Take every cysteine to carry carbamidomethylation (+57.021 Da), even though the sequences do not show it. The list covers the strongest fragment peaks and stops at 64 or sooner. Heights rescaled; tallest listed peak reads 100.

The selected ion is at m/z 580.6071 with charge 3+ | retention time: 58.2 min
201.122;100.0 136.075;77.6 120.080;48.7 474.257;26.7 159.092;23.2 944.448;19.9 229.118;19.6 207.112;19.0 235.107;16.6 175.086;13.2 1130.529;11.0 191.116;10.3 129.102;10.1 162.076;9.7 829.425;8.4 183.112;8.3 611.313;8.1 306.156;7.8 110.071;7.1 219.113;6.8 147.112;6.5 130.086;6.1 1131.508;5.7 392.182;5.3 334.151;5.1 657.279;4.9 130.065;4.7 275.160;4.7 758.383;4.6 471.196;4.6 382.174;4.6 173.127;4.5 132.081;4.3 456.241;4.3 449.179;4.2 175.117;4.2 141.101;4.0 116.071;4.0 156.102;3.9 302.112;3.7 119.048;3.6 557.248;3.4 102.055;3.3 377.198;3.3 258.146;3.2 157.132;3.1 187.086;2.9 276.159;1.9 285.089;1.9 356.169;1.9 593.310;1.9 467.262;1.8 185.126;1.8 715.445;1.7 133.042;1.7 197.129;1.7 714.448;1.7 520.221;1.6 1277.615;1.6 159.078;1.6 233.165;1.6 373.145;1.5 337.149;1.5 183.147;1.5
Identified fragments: {"y1": 147.11, "y2": 276.16, "y3": 377.20, "y4": 474.26, "y5": 611.31, "y5^2+": 306.16, "y6": 758.38, "y7": 829.43, "y8": 944.45, "y9": 1130.53, "y10": 1277.62, "b2": 229.12, "b3": 392.18, "y1-18": 129.10, "y1-17": 130.09, "y2-18": 258.15, "y4-18": 456.24, "y5-18": 593.31, "y9-17^2+": 557.25, "a2": 201.12, "int. AF-28": 191.12, "int. YA-28": 207.11, "int. AF": 219.11, "int. YA": 235.11, "int. WD": 302.11, "int. YAF": 382.17, "int. FWD": 449.18, "int. DAFH": 471.20, "int. AFWD": 520.22, "Imm-E": 102.06, "Imm-H": 110.07, "Imm-F": 120.08, "Imm-Y": 136.08, "Imm-W": 159.09}
ID: DLYAFWDAFHPTEK (confidence 0.99)
Mods: none
Monoisotopic mass: 1738.7991 Da
Precursor mass error: +0.2 ppm
Explained intensity: 81%
Bonds covered: 12 of 13
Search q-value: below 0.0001
Stretches of unproven order: D1-L2

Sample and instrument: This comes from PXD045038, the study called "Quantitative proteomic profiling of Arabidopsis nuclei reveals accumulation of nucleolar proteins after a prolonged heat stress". Sample organism: Arabidopsis thaliana. Experimental condition: strain: Col-0; material: seedling nuclei; time: 15-day-old seedlings; medium: MS medium with 1% sucrose; extract: nuclear protein extract. The digesting enzyme was trypsin. Acquired on Q Exactive Plus.